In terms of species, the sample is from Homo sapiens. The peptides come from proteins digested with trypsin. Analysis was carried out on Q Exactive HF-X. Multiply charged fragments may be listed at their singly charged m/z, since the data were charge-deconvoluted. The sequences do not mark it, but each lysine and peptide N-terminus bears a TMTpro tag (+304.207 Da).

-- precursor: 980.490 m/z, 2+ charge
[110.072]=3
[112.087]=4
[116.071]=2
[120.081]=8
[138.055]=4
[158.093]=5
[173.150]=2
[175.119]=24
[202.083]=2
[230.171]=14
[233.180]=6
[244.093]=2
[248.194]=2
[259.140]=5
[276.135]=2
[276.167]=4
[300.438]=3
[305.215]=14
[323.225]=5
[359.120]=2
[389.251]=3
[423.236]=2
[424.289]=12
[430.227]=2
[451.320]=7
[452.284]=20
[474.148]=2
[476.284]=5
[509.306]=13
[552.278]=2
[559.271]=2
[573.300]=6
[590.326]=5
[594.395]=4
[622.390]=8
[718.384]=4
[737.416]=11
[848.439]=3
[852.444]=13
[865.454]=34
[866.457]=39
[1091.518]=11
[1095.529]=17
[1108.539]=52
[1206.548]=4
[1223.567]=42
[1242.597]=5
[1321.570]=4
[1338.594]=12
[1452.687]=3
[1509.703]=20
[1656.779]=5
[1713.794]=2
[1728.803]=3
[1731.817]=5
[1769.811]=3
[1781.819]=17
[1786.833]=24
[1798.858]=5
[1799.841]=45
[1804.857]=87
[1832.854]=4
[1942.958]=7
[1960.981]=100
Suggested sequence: FGIDDQDFQNSLTR
Posterior probability: 0.99
PTMs: only the fixed ones
Chemical formula: C79[13C]7H131N21[15N]2O29
Explained intensity: 46%
Backbone bonds with an ion: 12 of 13
Taxon: Homo sapiens
Stretches of unproven order: Q6-D7
Fragment matches:
[110.072]=3 <unassigned>
[112.087]=4 <immonium R-NH3>
[116.071]=2 <unassigned>
[120.081]=8 <immonium F>
[138.055]=4 <unassigned>
[158.093]=5 <y1-NH3>
[173.150]=2 <unassigned>
[175.119]=24 <y1>
[202.083]=2 <int NS>
[230.171]=14 <unassigned>
[233.180]=6 <unassigned>
[244.093]=2 <int DQ>
[248.194]=2 <unassigned>
[259.140]=5 <y2-NH3>
[276.135]=2 <int FQ>
[276.167]=4 <y2>
[300.438]=3 <unassigned>
[305.215]=14 <cleaved tag>
[323.225]=5 <unassigned>
[359.120]=2 <int DDQ>
[389.251]=3 <y3>
[423.236]=2 <unassigned>
[424.289]=12 <a1>
[430.227]=2 <unassigned>
[451.320]=7 <unassigned>
[452.284]=20 <b1>
[474.148]=2 <int DDQD>
[476.284]=5 <y4>
[509.306]=13 <b2>
[552.278]=2 <unassigned>
[559.271]=2 <unassigned>
[573.300]=6 <y5-NH3>
[590.326]=5 <y5>
[594.395]=4 <a3>
[622.390]=8 <b3>
[718.384]=4 <y6>
[737.416]=11 <b4>
[848.439]=3 <unassigned>
[852.444]=13 <b5>
[865.454]=34 <y7>
[866.457]=39 <unassigned>
[1091.518]=11 <y9-NH3>
[1095.529]=17 <b7>
[1108.539]=52 <y9>
[1206.548]=4 <y10-NH3>
[1223.567]=42 <y10>
[1242.597]=5 <b8>
[1321.570]=4 <y11-NH3>
[1338.594]=12 <y11>
[1452.687]=3 <unassigned>
[1509.703]=20 <unassigned>
[1656.779]=5 <unassigned>
[1713.794]=2 <unassigned>
[1728.803]=3 <unassigned>
[1731.817]=5 <unassigned>
[1769.811]=3 <unassigned>
[1781.819]=17 <unassigned>
[1786.833]=24 <unassigned>
[1798.858]=5 <unassigned>
[1799.841]=45 <unassigned>
[1804.857]=87 <unassigned>
[1832.854]=4 <unassigned>
[1942.958]=7 <unassigned>
[1960.981]=100 <unassigned>